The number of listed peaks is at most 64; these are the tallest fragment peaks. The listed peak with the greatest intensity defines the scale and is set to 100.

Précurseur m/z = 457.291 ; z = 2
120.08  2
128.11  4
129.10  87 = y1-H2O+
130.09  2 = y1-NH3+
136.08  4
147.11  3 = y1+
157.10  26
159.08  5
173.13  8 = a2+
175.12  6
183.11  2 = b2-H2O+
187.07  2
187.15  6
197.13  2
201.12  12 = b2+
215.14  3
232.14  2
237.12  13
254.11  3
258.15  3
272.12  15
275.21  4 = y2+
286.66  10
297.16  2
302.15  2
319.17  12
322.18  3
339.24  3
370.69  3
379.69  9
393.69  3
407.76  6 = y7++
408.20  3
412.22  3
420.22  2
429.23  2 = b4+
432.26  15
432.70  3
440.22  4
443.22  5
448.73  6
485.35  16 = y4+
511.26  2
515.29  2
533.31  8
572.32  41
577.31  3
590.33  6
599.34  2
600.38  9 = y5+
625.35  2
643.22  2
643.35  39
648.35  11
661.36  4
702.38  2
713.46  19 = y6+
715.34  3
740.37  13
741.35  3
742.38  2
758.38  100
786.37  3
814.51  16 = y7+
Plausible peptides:
1. VTIDPIKK	99%
PTMs: none; Elemental formula: C42H76N10O12; Theoretical neutral mass: 912.5644 Da; Intensity explained: 30%; Cleavages seen: 6 of 7; Species: Methanococcus maripaludis; Measured neutral mass: 912.567 Da; Residues whose order the peaks leave open: P5-I6

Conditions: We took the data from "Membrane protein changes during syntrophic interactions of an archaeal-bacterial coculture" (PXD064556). Organisms in this study: Nitratidesulfovibrio vulgaris str. Hildenborough and Methanococcus maripaludis S2. Sample details: treatment: monoculture; material: whole cells; medium: CCMA medium, anaerobic, 37 °C; time: stationary phase. The protein sample was treated with trypsin for digestion. The instrument was Orbitrap Exploris 480, and the fragmentation method was HCD.